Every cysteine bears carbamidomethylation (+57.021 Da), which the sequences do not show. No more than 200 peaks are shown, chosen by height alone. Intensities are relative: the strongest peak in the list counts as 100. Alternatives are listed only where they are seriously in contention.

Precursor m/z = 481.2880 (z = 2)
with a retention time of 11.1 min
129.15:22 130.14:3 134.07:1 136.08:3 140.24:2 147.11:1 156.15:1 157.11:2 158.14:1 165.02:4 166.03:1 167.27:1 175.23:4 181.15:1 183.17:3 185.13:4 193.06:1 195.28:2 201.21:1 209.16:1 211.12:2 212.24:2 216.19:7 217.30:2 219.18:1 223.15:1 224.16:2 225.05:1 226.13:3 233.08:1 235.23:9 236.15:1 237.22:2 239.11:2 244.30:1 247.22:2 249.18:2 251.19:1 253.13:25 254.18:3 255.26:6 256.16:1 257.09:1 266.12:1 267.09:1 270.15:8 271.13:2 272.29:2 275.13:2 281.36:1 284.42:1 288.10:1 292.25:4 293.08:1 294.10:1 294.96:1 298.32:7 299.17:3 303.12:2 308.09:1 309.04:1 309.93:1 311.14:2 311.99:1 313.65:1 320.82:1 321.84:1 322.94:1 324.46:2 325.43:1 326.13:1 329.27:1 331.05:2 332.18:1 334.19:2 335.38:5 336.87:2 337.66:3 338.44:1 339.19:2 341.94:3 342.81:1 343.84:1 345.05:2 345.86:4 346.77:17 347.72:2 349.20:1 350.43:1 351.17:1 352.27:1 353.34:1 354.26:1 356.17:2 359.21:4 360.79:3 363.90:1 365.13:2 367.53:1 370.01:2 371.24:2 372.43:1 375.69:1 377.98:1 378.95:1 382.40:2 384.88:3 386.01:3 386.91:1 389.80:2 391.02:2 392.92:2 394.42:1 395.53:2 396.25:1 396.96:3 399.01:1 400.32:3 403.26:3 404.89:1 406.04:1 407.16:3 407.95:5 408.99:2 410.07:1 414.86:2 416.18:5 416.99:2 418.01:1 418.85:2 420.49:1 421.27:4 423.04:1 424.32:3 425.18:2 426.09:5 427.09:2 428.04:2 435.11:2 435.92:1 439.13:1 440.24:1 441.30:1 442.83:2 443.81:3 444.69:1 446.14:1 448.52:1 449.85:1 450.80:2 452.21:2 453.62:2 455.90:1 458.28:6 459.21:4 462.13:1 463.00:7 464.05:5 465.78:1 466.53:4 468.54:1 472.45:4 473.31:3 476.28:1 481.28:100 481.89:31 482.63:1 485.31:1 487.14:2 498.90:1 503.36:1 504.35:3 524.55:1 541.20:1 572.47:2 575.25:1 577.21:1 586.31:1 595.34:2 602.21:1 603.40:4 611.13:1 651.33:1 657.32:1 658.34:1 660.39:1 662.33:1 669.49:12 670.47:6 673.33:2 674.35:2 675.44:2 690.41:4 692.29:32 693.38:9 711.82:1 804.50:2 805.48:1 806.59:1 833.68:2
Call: LRPHVSPR
Reliability: very strong
Calculated monoisotopic mass: 960.5617 Da
Error: -0.3 ppm
Explained intensity: 20%
Source protein: Transcription factor RelB (RELB, Q01201)
Residues: 212-219
Ion assignments:
ion	m/z
y1	175.23
b2-NH3	253.13
b2	270.15
y5^2	298.32
y6^2	346.77
b3-H2O	349.20
y3	359.21
y4	458.28
precursor-H2O^2	472.45
b4	504.35
y5	595.34
b5	603.40
b6	690.41
y6	692.29
y6 isotope	693.38

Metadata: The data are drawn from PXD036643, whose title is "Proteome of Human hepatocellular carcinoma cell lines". The sample material stems from Homo sapiens. Sample conditions: run type: fraction series; strain: HCCLM3; material: cultured cells; health: hepatocellular carcinoma; medium: DMEM with 10% fetal bovine serum; extract: whole-cell lysate tryptic peptides, high-pH reversed-phase fractionated; fraction: 5. The peptides come from proteins digested with trypsin. MS2 spectra: HCD, acquired on Q Exactive HF. Fragment masses are of low resolution, good to about 0.5 m/z.